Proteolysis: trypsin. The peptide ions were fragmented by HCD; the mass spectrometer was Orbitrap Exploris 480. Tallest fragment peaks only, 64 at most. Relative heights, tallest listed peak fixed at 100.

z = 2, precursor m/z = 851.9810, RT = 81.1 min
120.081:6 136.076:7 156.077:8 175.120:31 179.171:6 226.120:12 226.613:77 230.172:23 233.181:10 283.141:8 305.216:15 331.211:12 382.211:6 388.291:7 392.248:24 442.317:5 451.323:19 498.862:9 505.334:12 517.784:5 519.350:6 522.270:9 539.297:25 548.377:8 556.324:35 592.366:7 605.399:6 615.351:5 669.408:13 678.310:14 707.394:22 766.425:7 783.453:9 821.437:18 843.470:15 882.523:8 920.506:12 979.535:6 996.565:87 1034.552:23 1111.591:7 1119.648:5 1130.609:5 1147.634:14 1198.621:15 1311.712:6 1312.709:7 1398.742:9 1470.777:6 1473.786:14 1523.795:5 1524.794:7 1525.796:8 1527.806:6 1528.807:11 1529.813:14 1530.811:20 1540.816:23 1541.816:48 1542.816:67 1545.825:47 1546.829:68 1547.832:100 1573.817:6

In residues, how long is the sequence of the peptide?
13 residues in total.

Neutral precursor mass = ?
It is 1701.947 Da, since (m/z − 1.00728) × 2 gives that value.

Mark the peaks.
y1 = 175.120; y3 = 331.211; y5 = 556.324; y6 = 669.408; y7 = 783.453; y8 = 882.523; y9 = 996.565; y10 = 1111.591; y11 = 1198.621; y12 = 1311.712; b1 = 392.248; b2 = 505.334; b3 = 592.366; b4 = 707.394; b5 = 821.437; b6 = 920.506; b7 = 1034.552; b8 = 1147.634; y5-NH3 = 539.297; y7-NH3 = 766.425; y9-NH3 = 979.535; b8-NH3 = 1130.609; parent-NH3++ = 843.470; internal PQG = 283.141; internal PQGV = 382.211; intact tag = 305.216; y12 iso1 = 1312.709

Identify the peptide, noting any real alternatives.
(+304.21)-SLSDNVNLPQGVR - 99%

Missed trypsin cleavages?
No, none.

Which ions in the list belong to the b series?
b1, b2, b3, b4, b5, b6, b7 and b8.

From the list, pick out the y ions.
y1, y3, y5, y6, y7, y8, y9, y10, y11 and y12.

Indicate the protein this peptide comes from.
Serine/threonine-protein kinase DCLK2 (Dclk2, Q6PGN3), residues 109 to 121.